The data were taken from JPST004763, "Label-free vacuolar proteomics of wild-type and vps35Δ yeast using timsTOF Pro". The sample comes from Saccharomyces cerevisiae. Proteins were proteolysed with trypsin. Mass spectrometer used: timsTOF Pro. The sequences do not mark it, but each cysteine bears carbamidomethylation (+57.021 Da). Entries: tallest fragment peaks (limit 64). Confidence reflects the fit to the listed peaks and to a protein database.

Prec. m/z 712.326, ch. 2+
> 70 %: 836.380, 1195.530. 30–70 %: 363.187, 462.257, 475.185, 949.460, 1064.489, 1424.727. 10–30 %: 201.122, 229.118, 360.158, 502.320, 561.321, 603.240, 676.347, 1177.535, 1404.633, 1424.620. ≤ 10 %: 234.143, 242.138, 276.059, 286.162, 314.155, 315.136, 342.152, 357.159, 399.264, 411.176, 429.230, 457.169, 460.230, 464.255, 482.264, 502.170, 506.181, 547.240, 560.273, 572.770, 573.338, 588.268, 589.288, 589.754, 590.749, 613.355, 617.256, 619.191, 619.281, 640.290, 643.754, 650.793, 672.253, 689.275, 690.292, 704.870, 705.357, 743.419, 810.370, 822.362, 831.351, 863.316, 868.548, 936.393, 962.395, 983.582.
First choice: DLMDLCDVVESK
Chance of being right: 99%
Alternatives: -
Modifications: only the fixed ones
Backbone bonds with an ion: 9 of 11
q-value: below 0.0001
Species: Saccharomyces cerevisiae
Precursor neutral mass: 1422.637 Da
Residues whose order the peaks leave open: D1-L2, S11-K12
Ions assigned:
  201.122 a2
  229.118 b2
  234.143 y2
  360.158 b3
  363.187 y3
  457.169 b4-H2O
  462.257 y4
  475.185 b4
  560.273 a5
  561.321 y5
  588.268 b5
  589.754 y10-NH3²⁺
  676.347 y6
  836.380 y7
  949.460 y8
  962.395 b8
  1064.489 y9
  1195.530 y10